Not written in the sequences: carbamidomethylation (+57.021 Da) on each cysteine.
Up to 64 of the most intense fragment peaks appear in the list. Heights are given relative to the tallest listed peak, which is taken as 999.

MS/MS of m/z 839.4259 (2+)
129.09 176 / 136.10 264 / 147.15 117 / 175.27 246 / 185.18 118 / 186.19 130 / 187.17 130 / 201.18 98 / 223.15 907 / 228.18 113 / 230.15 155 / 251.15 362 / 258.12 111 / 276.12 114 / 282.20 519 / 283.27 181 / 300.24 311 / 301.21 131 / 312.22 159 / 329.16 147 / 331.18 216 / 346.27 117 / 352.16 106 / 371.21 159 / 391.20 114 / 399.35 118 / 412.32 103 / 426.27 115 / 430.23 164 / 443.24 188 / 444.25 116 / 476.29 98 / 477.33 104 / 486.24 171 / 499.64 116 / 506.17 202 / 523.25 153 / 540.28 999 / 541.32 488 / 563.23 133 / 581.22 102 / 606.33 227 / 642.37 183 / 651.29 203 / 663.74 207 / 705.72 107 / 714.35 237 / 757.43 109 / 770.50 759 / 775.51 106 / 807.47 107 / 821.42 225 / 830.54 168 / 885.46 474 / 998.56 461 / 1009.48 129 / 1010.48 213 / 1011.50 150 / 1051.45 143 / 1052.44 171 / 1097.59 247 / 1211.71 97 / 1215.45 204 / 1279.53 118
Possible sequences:
1) SYTN[+0.9840]NVIDQRPIEK - highly likely, 85%
2) anything else - less likely, 15%
Mods: deamidation on N4
Monoisotopic mass: 1676.8370 Da
Backbone bonds with an ion: 11 of 13
Measured neutral mass: 1676.837 Da
Peak labels:
m/z 540.28: y9-H2O(2+)
m/z 223.15: a2
m/z 770.50: y6
m/z 885.46: y7
m/z 998.56: y8
m/z 251.15: b2
m/z 136.10: immonium Y
m/z 1097.59: y9
m/z 714.35: y12(2+)
m/z 606.33: y10(2+)
m/z 443.24: y7(2+)
m/z 642.37: y5
m/z 129.09: y1-H2O
m/z 486.24: y4
m/z 830.54: precursor-H2O(2+)
m/z 371.21: y3-H2O
m/z 563.23: b5-H2O
m/z 147.15: y1
m/z 276.12: y2
m/z 258.12: y2-H2O
m/z 352.16: b3
m/z 581.22: b5
m/z 1211.71: y10

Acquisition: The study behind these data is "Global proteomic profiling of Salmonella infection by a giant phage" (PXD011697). Species: Salmonella phage SPN3US. Sample details: material: cells; medium: M9CA medium with glucose. Enzyme: trypsin. Analysis was carried out on Orbitrap Fusion Lumos. MS2 resolution: low (0.5 m/z tolerance).